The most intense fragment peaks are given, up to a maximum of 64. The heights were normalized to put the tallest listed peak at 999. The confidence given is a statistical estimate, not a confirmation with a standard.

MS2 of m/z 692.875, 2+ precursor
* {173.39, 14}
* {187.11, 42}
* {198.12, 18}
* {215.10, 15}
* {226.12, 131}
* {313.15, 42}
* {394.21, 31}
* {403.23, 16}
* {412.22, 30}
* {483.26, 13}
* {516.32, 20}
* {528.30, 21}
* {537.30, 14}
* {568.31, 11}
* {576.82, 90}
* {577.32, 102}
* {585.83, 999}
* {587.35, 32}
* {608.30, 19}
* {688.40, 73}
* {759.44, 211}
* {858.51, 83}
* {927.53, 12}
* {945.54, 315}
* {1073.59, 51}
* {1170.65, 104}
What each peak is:
- 577.32: b11²⁺
- 568.31: b11-H2O²⁺
Candidate sequences:
  EASPAKEVIVEGR | 60%
  something unlisted | 40%
Measured neutral mass: 1383.735 Da

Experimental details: The sample derives from Ferrimicrobium acidiphilum DSM 19497. Sample details: run type: fraction series; strain: DSM 19497; material: cells; fraction: basic reverse phase fraction 08. The protease used was trypsin. Run on Orbitrap Fusion, fragmented with HCD.